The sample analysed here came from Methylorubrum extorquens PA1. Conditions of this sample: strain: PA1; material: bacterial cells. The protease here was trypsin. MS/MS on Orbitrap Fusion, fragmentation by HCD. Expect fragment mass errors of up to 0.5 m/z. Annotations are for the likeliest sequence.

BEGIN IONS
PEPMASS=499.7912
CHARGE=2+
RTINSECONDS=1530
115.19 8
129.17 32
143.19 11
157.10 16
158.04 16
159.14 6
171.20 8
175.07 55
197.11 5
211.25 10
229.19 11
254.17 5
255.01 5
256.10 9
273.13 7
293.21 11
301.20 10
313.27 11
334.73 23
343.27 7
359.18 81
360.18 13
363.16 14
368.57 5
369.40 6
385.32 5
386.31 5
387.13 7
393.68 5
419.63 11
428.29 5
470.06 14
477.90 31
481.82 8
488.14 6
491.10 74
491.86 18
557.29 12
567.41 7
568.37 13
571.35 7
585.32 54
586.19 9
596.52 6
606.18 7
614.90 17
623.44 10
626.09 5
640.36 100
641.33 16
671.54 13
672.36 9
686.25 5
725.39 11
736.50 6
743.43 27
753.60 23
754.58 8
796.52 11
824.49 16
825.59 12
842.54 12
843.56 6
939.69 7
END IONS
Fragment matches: y1 at 175.07, y3 at 359.18, y5 at 571.35, y8 at 842.54, b4 at 428.29, b6 at 640.36, b7 at 753.60, b8 at 824.49, y1-H2O at 157.10, b2-NH3 at 197.11, b6-NH3 at 623.44, b7-NH3 at 736.50, a1 at 129.17, a8 at 796.52, precursor-H2O++ at 491.10, y3 13C at 360.18, b6 13C at 641.33, b7 13C at 754.58, y8 13C at 843.56
Shortlist:
1) RGITPDLAR - almost certain, 99%
Precursor error: +1.0 ppm; Bond coverage: 5 of 8; Order not fixed by the main ion series: G2-T4, P5-D6